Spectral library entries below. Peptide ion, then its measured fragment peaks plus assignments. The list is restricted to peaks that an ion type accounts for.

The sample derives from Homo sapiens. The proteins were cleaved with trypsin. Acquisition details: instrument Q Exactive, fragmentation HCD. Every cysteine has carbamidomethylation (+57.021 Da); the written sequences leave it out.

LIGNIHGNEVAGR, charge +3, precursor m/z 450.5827
839.41|54% (y8); 702.35|92% (y7); 645.33|13% (y6); 618.82|19% (y12++); 562.28|67% (y11++);
553.77|9% (y11-NH3++); 533.77|3% (y10++); 531.29|3% (y5); 476.75|10% (y9++); 422.21|13% (int. GNIH);
420.21|71% (y8++); 402.25|11% (y4); 303.18|15% (y3); 285.15|17% (int. IGN); 251.15|6% (int. IH);
232.14|7% (y2); 229.12|6% (int. EV); 227.17|10% (b2); 201.12|15% (int. EV-CO); 199.18|100% (a2);
195.09|6% (int. HG); 175.12|18% (y1); 172.07|25% (int. GN); 110.07|59% (imm H)
Certainty: 99%

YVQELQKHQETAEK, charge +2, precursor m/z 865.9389
1468.74|13% (y12); 1451.71|12% (y12-NH3); 1340.68|23% (y11); 1283.64|13% (b10); 1211.64|30% (y10);
1098.55|28% (y9); 1081.53|16% (y9-NH3); 1008.53|21% (b8-H2O); 970.49|42% (y8); 857.43|45% (parent-NH3++);
856.94|33% (parent-H2O++); 842.40|69% (y7); 824.39|14% (y7-H2O); 793.39|24% (b13++ M+1); 792.89|21% (b13++);
784.40|22% (y13++); 735.38|26% (y12++ M+1); 734.87|25% (y12++); 726.36|54% (y12-NH3++); 725.87|21% (y12-H2O++);
705.34|25% (y6); 688.32|12% (y6-NH3); 633.33|17% (b5); 577.28|19% (y5); 520.24|41% (b4);
448.24|41% (y4); 391.20|41% (b3); 371.19|15% (int. QEL); 347.19|24% (y3); 276.16|20% (y2);
263.14|36% (b2); 258.14|21% (y2-H2O); 258.11|40% (int. QE); 235.14|100% (a2); 147.11|21% (y1);
136.08|49% (imm Y); 129.10|23% (y1-H2O)
Certainty: 99%